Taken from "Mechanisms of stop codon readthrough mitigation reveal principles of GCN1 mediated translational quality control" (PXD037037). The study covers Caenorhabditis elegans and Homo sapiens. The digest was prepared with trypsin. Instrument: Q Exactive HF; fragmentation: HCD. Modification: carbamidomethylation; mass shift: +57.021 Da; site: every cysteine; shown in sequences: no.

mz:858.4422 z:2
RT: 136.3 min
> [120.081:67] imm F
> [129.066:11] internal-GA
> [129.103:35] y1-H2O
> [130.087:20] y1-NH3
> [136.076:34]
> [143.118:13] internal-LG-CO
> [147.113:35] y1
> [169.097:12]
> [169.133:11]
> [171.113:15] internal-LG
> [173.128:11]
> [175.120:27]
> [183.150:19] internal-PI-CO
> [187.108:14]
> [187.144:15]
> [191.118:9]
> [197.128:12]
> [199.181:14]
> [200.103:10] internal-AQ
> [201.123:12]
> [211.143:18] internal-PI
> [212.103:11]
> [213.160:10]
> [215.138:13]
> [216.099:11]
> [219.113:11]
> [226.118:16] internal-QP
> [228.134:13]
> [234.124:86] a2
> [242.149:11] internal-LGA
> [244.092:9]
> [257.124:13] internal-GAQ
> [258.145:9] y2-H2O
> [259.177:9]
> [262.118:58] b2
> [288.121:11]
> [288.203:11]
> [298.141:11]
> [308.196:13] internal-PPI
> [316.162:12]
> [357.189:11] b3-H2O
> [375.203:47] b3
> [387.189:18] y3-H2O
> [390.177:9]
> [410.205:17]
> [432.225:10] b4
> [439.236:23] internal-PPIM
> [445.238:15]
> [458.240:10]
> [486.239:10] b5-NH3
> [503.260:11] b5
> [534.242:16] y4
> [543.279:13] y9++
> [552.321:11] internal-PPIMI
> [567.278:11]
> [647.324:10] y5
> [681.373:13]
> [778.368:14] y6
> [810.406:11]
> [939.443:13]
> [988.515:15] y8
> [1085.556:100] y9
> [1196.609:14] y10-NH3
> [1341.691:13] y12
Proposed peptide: NFLGAQPPIMIEEEK
Confidence: 99%
Modifications: none
Molecular formula: C77H122N18O24S
Theoretical neutral mass: 1714.8600 Da
Cleavages seen: 10 of 14
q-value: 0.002
Order not shown by the fragments: N1-F2, P8-I9